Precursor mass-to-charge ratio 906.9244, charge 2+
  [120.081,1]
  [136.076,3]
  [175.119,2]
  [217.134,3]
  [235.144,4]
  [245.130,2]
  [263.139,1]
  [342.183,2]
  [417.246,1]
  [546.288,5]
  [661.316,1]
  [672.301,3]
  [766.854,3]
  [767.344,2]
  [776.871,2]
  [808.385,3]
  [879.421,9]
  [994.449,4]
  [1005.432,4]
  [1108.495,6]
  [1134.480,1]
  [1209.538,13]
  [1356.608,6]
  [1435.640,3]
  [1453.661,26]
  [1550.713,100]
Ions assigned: 175.12 y1+, 417.25 y3+, 546.29 y4+, 661.32 y5+, 808.39 y6+, 879.42 y7+, 994.45 y8+, 1108.50 y9+, 1209.54 y10+, 1356.61 y11+, 1453.66 y12+, 1550.71 y13+, 263.14 b2+, 1435.64 y12-H2O+, 766.85 y13-H2O++, 767.34 y13-NH3++, 245.13 b2-H2O+, 342.18 b3-H2O+, 235.14 a2+, 672.30 internal-PPFTND, 120.08 Imm-F, 136.08 Imm-Y
Possible identities:
* YVPPFTNDAFDELER (99%)
Mods: none | Formula: C83H117N19O27 | Calculated mass: 1811.8366 Da | Mass error: -1.3 ppm | Cleavages seen: 12 of 14 | Source protein: Ferrochelatase (LOC113508950, A0A7E5X5E8) | Residues: 133-147 | Measured neutral mass: 1811.834 Da | Residues whose order the peaks leave open: Y1-V2, L13-E14

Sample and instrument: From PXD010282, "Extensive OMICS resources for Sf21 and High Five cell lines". The study's record names Spodoptera frugiperda and Trichoplusia ni. The sample: strain: High Five; material: cells; extract: tryptic peptides, high pH reversed-phase prefractionated; method: MaxQuant Andromeda peak list, HCD FTMS. Cleavage enzyme: trypsin. Note that fragments of known charge are reported as if singly charged.